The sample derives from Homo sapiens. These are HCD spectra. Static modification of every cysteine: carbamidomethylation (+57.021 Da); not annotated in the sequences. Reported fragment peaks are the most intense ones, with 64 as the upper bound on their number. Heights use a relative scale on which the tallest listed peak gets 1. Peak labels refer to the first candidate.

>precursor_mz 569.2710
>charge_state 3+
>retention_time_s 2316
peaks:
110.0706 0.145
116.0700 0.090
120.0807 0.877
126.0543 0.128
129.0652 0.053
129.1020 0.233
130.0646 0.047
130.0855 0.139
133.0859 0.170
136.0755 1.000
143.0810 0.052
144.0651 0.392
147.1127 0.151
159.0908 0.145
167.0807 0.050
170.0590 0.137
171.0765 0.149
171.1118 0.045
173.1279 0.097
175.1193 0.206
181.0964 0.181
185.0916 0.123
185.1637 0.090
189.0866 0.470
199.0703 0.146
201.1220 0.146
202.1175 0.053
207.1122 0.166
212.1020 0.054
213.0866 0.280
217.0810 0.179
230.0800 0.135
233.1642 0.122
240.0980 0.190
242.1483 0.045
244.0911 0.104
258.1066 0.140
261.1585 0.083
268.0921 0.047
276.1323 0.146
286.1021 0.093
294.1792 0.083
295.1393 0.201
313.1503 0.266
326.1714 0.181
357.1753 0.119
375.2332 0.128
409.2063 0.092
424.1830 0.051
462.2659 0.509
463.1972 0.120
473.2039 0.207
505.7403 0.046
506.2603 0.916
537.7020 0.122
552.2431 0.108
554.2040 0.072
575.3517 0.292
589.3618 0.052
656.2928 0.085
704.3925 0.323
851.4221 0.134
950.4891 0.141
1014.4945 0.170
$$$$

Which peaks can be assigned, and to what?
136.0755 Imm-Y; 175.1193 y1; 189.0866 a2; 199.0703 b2-H2O; 217.0810 b2; 286.1021 b3-H2O; 375.2332 y3; 462.2659 y4; 575.3517 y5; 704.3925 y6; 851.4221 y7; 950.4891 y8-CH4SO; 1014.4945 y8

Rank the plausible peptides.
DTSTSTVYM(+15.99)ELSSLR
Estimated confidence: confident, 99%
Runners-up: none close